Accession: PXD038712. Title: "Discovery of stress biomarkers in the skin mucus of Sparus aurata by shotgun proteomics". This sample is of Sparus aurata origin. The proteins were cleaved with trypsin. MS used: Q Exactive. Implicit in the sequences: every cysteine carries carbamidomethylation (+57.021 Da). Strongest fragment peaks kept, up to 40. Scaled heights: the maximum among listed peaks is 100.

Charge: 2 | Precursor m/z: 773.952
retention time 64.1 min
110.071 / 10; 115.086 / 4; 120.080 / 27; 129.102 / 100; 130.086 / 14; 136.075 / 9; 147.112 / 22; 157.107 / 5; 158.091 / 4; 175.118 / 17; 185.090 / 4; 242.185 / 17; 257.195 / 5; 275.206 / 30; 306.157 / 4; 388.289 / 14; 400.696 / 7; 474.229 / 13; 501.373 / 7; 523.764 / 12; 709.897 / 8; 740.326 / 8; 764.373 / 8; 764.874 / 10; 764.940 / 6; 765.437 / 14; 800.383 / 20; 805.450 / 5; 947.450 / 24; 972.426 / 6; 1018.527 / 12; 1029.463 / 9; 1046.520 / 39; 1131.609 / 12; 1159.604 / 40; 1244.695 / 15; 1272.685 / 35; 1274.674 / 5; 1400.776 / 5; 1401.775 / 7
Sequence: RATVENEFVLLKK
Confidence in the match: 0.99
Modifications: none | Matched intensity: 81% | Bond coverage: 6 of 12 | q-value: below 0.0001 | Protein: Keratin 5 (LOC115584555, A0A671UA90) | Location: 253-265 | Taxon: Sparus aurata | Order not fixed by the main ion series: R1-E7
Labelled peaks: 129.10 is y1-18; 1159.60 is b10; 1046.52 is b9; 1272.69 is b11; 275.21 is y2; 120.08 is F immonium; 947.45 is b8; 147.11 is y1; 800.38 is b7; 242.19 is internal-LK; 1244.70 is a11; 388.29 is y3; 130.09 is y1-17; 765.44 is precursor-17^2; 474.23 is b8^2; 1131.61 is a10; 1018.53 is a9; 523.76 is b9^2; 400.70 is b7^2; 501.37 is y4; 1401.78 is b12 13C; 764.94 is precursor-18^2; 257.20 is y2-18; 1400.78 is b12